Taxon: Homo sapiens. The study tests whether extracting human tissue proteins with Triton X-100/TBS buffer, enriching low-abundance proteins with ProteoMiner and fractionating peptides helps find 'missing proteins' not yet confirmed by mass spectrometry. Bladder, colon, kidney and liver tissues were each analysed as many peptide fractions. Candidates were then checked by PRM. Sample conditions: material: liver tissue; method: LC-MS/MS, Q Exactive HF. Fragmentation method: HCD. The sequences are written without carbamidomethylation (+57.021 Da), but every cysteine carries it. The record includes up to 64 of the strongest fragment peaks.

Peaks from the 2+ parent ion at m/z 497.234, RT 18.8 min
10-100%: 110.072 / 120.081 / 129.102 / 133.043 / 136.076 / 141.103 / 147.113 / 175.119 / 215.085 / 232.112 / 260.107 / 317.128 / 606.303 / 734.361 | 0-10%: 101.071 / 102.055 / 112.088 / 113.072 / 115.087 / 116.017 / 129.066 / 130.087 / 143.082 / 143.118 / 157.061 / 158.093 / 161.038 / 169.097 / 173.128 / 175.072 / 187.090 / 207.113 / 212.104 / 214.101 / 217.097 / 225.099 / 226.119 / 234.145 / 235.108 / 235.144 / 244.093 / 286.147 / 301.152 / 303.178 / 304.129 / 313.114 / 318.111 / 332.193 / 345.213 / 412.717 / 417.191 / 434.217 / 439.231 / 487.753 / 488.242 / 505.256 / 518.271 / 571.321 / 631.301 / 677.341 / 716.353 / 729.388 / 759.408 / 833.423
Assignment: CVGATAMQR
Estimated probability: 99%
Mods: only the fixed ones | Explained intensity: 52% | Protein's organism: Homo sapiens | Observed mass: 992.453 Da | Order not shown by the fragments: none
Fragment assignments: 101.07: imm(Q); 112.09: imm(R-NH3); 129.07: internal GA; 133.04: a1; 158.09: y1-NH3; 175.12: y1; 232.11: a2; 260.11: b2; 301.15: internal GATA; 303.18: y2; 317.13: b3; 417.19: y3-NH3; 434.22: y3; 505.26: y4; 606.30: y5; 677.34: y6; 716.35: y7-H2O; 734.36: y7; 833.42: y8